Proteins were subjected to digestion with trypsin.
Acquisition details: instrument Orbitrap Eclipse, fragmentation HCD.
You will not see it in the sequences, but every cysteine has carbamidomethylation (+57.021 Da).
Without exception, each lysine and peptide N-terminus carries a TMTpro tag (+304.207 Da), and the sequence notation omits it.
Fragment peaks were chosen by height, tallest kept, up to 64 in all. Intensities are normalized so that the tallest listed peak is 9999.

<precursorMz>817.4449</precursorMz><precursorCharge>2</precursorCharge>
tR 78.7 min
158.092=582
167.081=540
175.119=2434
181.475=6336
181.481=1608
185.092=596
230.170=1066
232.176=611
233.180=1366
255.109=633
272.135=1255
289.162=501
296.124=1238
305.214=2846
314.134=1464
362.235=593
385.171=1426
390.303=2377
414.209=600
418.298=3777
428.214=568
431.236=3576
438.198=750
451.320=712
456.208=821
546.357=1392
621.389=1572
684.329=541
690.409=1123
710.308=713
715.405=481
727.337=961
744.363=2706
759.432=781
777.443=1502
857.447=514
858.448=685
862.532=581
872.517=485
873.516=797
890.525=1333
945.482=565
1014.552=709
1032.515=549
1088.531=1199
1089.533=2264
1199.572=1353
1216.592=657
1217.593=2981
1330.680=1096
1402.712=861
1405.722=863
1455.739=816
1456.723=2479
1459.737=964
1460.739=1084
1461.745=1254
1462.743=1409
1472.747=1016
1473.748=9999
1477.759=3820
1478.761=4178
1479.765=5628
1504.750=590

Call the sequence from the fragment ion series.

Neutral precursor mass: 1632.875 Da, from m/z 817.4449 at charge 2+.

y series read C-terminus first; origin at water plus a proton (19.018):
y1 175.119: +156.101 = R
y2 289.162: +114.043 = N
y4 431.236: +142.074 = perhaps A + A
y 744.363: +313.127 = an unassigned stretch
y 857.447: +113.084 = L/I
y 1088.531: +231.084 = possibly A + C(+57.02)
y 1216.592: +128.061 = Q
Final y -> MH+: 417.29 = L/I with the terminal +304.21

b ladder, read from the N-terminal end, beginning with a proton (1.007):
b1 418.298: +417.291 = L/I with the terminal +304.21
b2 546.357: +128.059 = Q
b4 690.409: +144.052 = possibly G + S
b5 777.443: +87.034 = S
b6 890.525: +113.082 = L/I

The steps fix LQ(144.052 Da)SL(313.127 Da)(142.074 Da)NR, where a mass stands for residues that they leave open. L stands for leucine or isoleucine, which have the same mass.

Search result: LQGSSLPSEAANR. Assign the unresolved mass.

144.052: GS, 144.053 by calculation
313.127: PSE, 313.127 by calculation
142.074: AA, 142.074 by calculation
Whole peptide: calculated 1632.876 Da, measured 1632.875.

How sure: very high, 99%
What each peak is: [(418.298, "b1"), (431.236, "y4"), (305.214, "cleaved tag"), (744.363, "y7"), (175.119, "y1"), (390.303, "a1"), (777.443, "b5"), (314.134, "internal PSE"), (385.171, "internal PSEA"), (546.357, "b2"), (1199.572, "y12-NH3"), (890.525, "b6"), (272.135, "y2-NH3"), (296.124, "internal PSE-H2O"), (1088.531, "y11"), (690.409, "b4"), (727.337, "y7-NH3"), (456.208, "internal PSEAA"), (759.432, "b5-H2O"), (1216.592, "y12"), (414.209, "y4-NH3"), (158.092, "y1-NH3"), (862.532, "a6"), (857.447, "y8"), (289.162, "y2"), (872.517, "b6-H2O")]